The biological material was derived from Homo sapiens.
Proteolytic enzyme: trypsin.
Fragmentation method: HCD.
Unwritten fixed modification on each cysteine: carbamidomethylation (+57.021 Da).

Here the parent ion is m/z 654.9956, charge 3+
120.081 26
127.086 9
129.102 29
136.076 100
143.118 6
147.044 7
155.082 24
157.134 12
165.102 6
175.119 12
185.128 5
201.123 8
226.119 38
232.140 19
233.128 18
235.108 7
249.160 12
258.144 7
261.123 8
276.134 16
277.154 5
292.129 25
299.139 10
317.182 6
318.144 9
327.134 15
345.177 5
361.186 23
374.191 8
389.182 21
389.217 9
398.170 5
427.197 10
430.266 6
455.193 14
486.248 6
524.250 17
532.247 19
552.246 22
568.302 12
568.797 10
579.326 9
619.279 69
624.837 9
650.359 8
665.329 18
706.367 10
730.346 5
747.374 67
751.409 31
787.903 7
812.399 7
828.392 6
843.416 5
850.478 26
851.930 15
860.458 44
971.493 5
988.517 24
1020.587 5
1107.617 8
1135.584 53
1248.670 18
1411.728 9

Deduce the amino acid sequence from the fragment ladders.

The 3+ precursor ion, m/z 654.9956, has neutral mass 1961.965 Da.

y series from the C-terminal end, starting value H2O + H+ (19.018):
y1 175.119: +156.101 = R
y2 232.140: +57.021 = G
y3 361.186: +129.046 = E
y5 532.247: +171.061 = possibly G + N
y6 619.279: +87.032 = S
y7 747.374: +128.095 = K
y8 860.458: +113.084 = L/I
y9 988.517: +128.059 = Q
y10 1135.584: +147.067 = F
y11 1248.670: +113.086 = L/I
y12 1411.728: +163.058 = Y
MH+ exceeds the last y ion by 551.24, corresponding to residues left unassigned

Start at 1.007 (a proton) and follow the b series from the N-terminus:
b2 261.123: +260.116 = possibly L/I + M(+15.99), or P + Y
b3 318.144: +57.021 = G
b4 389.182: +71.038 = A
b5 552.246: +163.064 = Y
b7 828.392: +276.146 = possibly L/I + Y

Together the steps give <gap 260.116>GAYYLFQLKS<gap 171.061>EGR, with each open stretch written as its mass. Any L could be I.

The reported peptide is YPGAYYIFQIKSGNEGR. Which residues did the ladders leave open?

YP weighs 260.116, for the gap of 260.116.
GN weighs 171.064, for the gap of 171.061.
Calculated mass 1961.964 Da; observed 1961.965 Da.

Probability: 0.99
Fragment matches:
imm Y: 136.076
y6: 619.279
y7: 747.374
y10: 1135.584
y8: 860.458
PGA internal: 226.119
imm F: 120.081
GAY internal: 292.129
PG internal: 155.082
y9: 988.517
y3: 361.186
b5: 552.246
b4: 389.182
y5: 532.247
y2: 232.140
y11: 1248.670
a2: 233.128
PGAYYI internal: 665.329
a5: 524.250
FQ internal: 276.134
YY internal: 327.134
y15++: 851.930
GAYY internal: 455.193
YI-CO internal: 249.160
y1: 175.119
YY-CO internal: 299.139
y12++: 706.367
PG-CO internal: 127.086
y12: 1411.728
b3: 318.144
IFQ internal: 389.217
y11++: 624.837
y7++: 374.191
b2: 261.123
AY internal: 235.108
y13++: 787.903
b7: 828.392
y9-NH3++: 486.248
AYY internal: 398.170
y9-NH3: 971.493
YI internal: 277.154
y7-NH3: 730.346